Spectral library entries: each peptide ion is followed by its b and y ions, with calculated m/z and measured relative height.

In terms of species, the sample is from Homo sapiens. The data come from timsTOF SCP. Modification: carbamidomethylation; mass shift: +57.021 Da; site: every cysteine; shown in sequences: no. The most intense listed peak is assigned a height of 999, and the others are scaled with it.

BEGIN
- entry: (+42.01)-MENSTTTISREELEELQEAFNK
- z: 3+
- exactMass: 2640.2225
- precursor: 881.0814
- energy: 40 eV
  261.156=752 [y2]
  303.101=512 [b2]
  408.224=524 [y3]
  417.144=345 [b3]
  479.261=999 [y4]
  504.176=586 [b4]
  554.269=55 [y9^2]
  582.272=623 [b10^2]
  605.224=752 [b5]
  608.304=426 [y5]
  706.271=500 [b6]
  711.314=647 [b12^2]
  736.362=679 [y6]
  767.856=506 [b13^2]
  817.905=808 [y13^2]
  849.446=62 [y7]
  861.421=518 [y14^2]
  978.489=327 [y8]
  1019.010=635 [y17^2]
  1069.534=647 [y18^2]
  1081.992=679 [b18^2]
  1107.532=308 [y9]
  1113.050=395 [y19^2]
  1170.072=555 [y20^2]
  1234.593=579 [y21^2]
  1421.621=524 [b12]
END

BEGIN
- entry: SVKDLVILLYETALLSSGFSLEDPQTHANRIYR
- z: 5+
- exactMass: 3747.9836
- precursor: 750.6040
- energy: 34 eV
  434.779=727 [b8^2]
  491.321=999 [b9^2]
  515.781=424 [y8^2]
  543.314=384 [b5]
  628.336=599 [y10^2]
  642.382=631 [b6]
  750.371=751 [y12^2]
  755.466=200 [b7]
  850.429=991 [y14^2]
  868.550=440 [b8]
  923.963=168 [y15^2]
  1039.506=719 [y18^2]
END

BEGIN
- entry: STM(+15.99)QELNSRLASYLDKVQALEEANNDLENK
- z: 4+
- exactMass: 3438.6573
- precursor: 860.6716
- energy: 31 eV
  503.282=386 [y4]
  532.245=736 [b9^2]
  588.788=999 [b10^2]
  618.309=605 [y5]
  732.352=245 [y6]
  846.395=517 [y7]
  1046.475=473 [y9]
  1097.037=946 [y19^2]
  1189.098=675 [y21^2]
END

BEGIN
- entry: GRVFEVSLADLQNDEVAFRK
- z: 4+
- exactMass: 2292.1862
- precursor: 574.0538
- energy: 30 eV
  214.130=176 [b2]
  261.163=182 [y4^2]
  303.214=67 [y2]
  313.198=212 [b3]
  344.692=105 [b6^2]
  388.208=145 [b7^2]
  432.732=194 [y7^2]
  444.751=125 [b8^2]
  450.282=168 [y3]
  460.267=218 [b4]
  480.269=211 [b9^2]
  489.754=254 [y8^2]
  521.319=347 [y4]
  537.783=152 [b10^2]
  553.783=265 [y9^2]
  589.309=999 [b5]
  594.325=29 [b11^2]
  610.325=334 [y10^2]
  620.388=179 [y5]
  658.354=76 [b12^2]
  667.839=494 [y11^2]
  688.378=431 [b6]
  703.357=492 [y12^2]
  749.430=344 [y6]
  759.899=423 [y13^2]
  775.410=470 [b7]
  803.415=267 [y14^2]
  852.949=138 [y15^2]
  864.457=99 [y7]
  888.494=99 [b8]
  959.531=160 [b9]
  978.500=284 [y8]
  1074.558=176 [b10]
  1106.559=93 [y9]
  1219.643=69 [y10]
  1334.670=82 [y11]
  1405.707=19 [y12]
END

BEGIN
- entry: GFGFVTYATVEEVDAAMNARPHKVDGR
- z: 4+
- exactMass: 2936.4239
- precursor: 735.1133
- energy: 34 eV
  205.097=321 [b2]
  232.140=253 [y2]
  262.119=506 [b3]
  409.187=362 [b4]
  446.236=229 [y4]
  508.255=535 [b5]
  518.294=175 [y9^2]
  574.331=225 [y5]
  575.315=236 [y10^2]
  609.303=190 [b6]
  640.836=214 [y11^2]
  676.354=859 [y12^2]
  711.390=87 [y6]
  711.873=593 [y13^2]
  769.386=299 [y14^2]
  772.366=120 [b7]
  808.442=177 [y7]
  818.920=491 [y15^2]
  843.404=294 [b8]
  883.442=787 [y16^2]
  944.451=185 [b9]
  947.963=999 [y17^2]
  997.497=107 [y18^2]
  1043.520=164 [b10]
  1048.021=257 [y19^2]
  1083.540=358 [y20^2]
  1165.071=79 [y21^2]
  1215.595=50 [y22^2]
  1301.605=85 [b12]
END

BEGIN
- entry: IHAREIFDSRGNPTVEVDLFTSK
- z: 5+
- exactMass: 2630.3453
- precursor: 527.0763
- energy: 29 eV
  234.145=636 [y2]
  251.150=624 [b2]
  335.193=999 [y3]
  482.261=422 [y4]
  519.279=54 [y9^2]
  595.345=945 [y5]
  698.858=833 [b12^2]
  710.372=309 [y6]
  720.415=387 [b6]
  797.908=648 [b14^2]
  809.440=500 [y7]
  847.442=399 [b15^2]
  911.963=470 [b16^2]
  982.510=476 [b8]
END

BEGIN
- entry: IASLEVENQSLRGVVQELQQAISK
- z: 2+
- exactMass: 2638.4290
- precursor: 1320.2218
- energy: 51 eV
  418.266=999 [y4]
  674.383=956 [y6]
  787.467=739 [y7]
  984.500=640 [b9]
  1595.875=195 [b15]
END

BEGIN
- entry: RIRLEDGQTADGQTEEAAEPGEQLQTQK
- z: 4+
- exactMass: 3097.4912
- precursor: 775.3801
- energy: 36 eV
  484.767=563 [b8^2]
  504.278=481 [y4]
  514.772=999 [y9^2]
  570.810=486 [b10^2]
  614.812=359 [y11^2]
  617.362=436 [y5]
  628.323=468 [b11^2]
  656.834=604 [b12^2]
  720.863=263 [b13^2]
  745.420=286 [y6]
  771.387=445 [b14^2]
  783.447=304 [b6]
  835.908=404 [b15^2]
  900.430=454 [b16^2]
  931.484=431 [y8]
  935.948=427 [b17^2]
  971.467=390 [b18^2]
  1028.537=527 [y9]
  1035.988=186 [b19^2]
  1157.580=327 [y10]
  1280.568=540 [y24^2]
END

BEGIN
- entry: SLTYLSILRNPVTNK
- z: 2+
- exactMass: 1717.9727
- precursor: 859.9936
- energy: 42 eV
  261.156=999 [y2]
  302.171=570 [b3]
  362.203=611 [y3]
  465.234=528 [b4]
  558.325=982 [y5]
  672.367=479 [y6]
  778.435=652 [b7]
  828.469=859 [y7]
  1141.669=421 [y10]
  1458.832=627 [b13]
END

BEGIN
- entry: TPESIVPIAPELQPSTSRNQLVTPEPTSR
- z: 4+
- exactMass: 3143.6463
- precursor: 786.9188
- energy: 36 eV
  500.277=865 [y9^2]
  589.294=731 [y5]
  627.335=616 [b6]
  686.347=518 [y6]
  724.388=446 [b7]
  787.394=642 [y7]
  793.418=758 [y14^2]
  837.472=490 [b8]
  885.461=651 [y16^2]
  886.463=660 [y8]
  908.509=508 [b9]
  949.490=999 [y17^2]
  1073.561=589 [b20^2]
  1134.604=535 [b11]
END